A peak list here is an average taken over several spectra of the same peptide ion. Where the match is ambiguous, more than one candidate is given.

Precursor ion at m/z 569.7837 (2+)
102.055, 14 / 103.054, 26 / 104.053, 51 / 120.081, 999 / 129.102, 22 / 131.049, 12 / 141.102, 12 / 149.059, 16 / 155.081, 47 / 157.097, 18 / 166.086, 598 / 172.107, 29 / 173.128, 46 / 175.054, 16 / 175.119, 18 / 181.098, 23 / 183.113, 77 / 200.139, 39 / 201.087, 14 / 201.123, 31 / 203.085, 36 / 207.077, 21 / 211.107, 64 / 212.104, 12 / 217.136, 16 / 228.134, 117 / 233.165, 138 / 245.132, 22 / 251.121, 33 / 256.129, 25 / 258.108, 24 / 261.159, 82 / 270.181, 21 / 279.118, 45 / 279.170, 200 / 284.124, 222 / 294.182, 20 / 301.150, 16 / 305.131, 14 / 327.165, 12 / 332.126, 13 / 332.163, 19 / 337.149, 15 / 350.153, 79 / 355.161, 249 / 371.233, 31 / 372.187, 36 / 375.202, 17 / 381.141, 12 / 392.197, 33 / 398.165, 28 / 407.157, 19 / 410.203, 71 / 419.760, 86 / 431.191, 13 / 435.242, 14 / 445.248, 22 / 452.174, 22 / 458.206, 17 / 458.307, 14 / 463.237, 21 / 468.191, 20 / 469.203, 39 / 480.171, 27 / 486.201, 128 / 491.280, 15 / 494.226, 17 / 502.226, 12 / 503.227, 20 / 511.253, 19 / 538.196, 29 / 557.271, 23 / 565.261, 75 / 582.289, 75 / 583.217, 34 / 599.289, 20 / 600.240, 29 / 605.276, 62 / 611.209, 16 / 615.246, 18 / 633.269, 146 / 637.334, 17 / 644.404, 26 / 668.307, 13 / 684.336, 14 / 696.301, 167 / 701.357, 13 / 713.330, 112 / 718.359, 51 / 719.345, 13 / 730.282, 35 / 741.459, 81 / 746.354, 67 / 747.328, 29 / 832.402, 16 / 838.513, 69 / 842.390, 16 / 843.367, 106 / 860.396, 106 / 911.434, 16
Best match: LNPGEAMFLF
Estimated confidence: secure, 99%
Modified residues: none
Molecular formula: C54H79N11O14S
Calculated mass: 1137.5529 Da
Matched intensity: 69%
Backbone bonds with an ion: 6 of 9
Source protein: Mannose-6-phosphate isomerase (manA, P00946)
Residues: 241-250
Order not fixed by the main ion series: L1-N2, P3-E5
Fragment ions: immonium E at 102.055, immonium M at 104.053, immonium F at 120.081, int PG at 155.081, y1 at 166.086, a2 at 200.139, int EA at 201.087, int AM at 203.085, b2-NH3 at 211.107, int NP at 212.104, b2 at 228.134, int MF-CO at 251.121, int GEA at 258.108, y2-H2O at 261.159, int MF at 279.118, y2 at 279.170, int PGE at 284.124, int EAM at 332.126, int AMF at 350.153, int PGEA at 355.161, int MFL at 392.197, int NPGE at 398.165, int AMFL at 463.237, int PGEAM at 486.201, b5-NH3 at 494.226, b5 at 511.253, y4 at 557.271, b6-NH3 at 565.261, b6 at 582.289, int PGEAMF at 633.269, b7-NH3 at 696.301, b7 at 713.330, a8 at 832.402, b8-H2O at 842.390, b8-NH3 at 843.367, b8 at 860.396, y8 at 911.434

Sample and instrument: Sample from Escherichia coli. Tandem mass spectra were obtained by HCD.